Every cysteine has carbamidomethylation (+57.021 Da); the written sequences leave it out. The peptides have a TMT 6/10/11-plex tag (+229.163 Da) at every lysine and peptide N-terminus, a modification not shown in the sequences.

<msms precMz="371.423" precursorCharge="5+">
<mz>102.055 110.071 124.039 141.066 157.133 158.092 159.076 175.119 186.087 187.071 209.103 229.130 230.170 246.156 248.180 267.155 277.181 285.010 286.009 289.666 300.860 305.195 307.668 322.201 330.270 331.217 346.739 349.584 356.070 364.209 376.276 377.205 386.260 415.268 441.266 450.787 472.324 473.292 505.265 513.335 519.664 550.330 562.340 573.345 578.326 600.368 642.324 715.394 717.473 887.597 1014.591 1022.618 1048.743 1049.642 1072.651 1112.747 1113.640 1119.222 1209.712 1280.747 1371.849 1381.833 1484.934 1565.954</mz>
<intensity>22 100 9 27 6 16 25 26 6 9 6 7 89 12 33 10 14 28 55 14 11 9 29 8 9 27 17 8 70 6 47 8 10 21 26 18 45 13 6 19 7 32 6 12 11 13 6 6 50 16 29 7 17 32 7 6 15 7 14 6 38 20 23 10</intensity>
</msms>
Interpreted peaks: 376.276 y1+, 513.335 y2+, 600.368 y3+, 715.394 y4+, 1072.651 y5+, 1209.712 y6+, 1280.747 y7+, 331.217 b1+, 573.345 b3+, 102.055 Imm-E, 110.071 Imm-H, 230.170 intact tag
Ranked matches:
  TLEAHKDSHK | 99%
PTMs: only the fixed ones
Elemental formula: C73[13C]12H140N19[15N]3O23
Share of listed intensity explained: 28%
Bonds covered: 8 of 9
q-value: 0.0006
Protein's organism: Homo sapiens
Precursor neutral mass: 1852.079 Da
Residues whose order the peaks leave open: L2-E3

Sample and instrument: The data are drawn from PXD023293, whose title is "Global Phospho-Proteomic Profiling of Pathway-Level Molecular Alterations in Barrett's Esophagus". In terms of species, the sample is from Homo sapiens. Pilot study mapping proteome and phosphoproteome changes in Barrett's esophagus lesions versus paired adjacent normal squamous tissue and biopsies from non-Barrett's patients. Two cohorts of ten biopsies each (discovery, deeply fractionated; validation, shallow) were TMT-multiplexed, with phosphopeptide enrichment. Conditions of this sample: material: esophageal biopsy; multiplexed: Barrett's esophagus, paired adjacent normal and non-Barrett's control biopsies. The digestion used trypsin. Instrument | Q Exactive HF-X. The software merged each recognised isotope cluster into one peak at charge 1.